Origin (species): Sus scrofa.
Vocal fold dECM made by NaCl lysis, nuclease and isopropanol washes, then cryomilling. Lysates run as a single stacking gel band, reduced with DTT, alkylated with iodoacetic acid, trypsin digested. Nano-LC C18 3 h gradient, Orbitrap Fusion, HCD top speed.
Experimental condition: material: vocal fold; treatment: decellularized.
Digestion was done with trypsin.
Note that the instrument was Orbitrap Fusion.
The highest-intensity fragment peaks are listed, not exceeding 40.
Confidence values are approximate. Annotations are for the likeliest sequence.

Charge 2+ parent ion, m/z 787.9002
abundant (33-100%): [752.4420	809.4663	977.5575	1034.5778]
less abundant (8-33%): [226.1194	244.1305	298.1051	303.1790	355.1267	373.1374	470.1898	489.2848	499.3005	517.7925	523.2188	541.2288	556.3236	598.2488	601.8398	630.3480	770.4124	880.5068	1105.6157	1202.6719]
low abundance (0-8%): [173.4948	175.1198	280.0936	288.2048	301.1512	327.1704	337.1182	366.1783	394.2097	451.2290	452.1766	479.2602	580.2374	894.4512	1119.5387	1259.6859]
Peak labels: 175.1198: y1 +R | 303.1790: y3 +GA | 499.3005: y5 +PV | 556.3236: y6 +G | 752.4420: y8 +PV | 809.4663: y9 +G | 880.5068: y10 +A | 977.5575: y11 +P | 489.2848: y11^2 | 1034.5778: y12 +G | 517.7925: y12^2 | 1105.6157: y13 +A | 1202.6719: y14 +P | 601.8398: y14^2 | 1259.6859: y15 +G | 630.3480: y15^2 | 373.1374: b4 | 470.1898: b5 +P | 541.2288: b6 +A | 598.2488: b7 +G | 298.1051: b3-H2O | 355.1267: b4-H2O | 452.1766: b5-H2O | 523.2188: b6-H2O | 580.2374: b7-H2O | 226.1194: GPA internal | 327.1704: TGPA internal | 394.2097: PAGPA internal | 451.2290: PAGPAG internal | 479.2602: PAGPVG internal
Rank 1: [Formyl]-GETGPAGPAGPVGPVGAR (0.60); or GET[Formyl]GPAGPAGPVGPVGAR (0.20)
Neutral mass: 1573.786 Da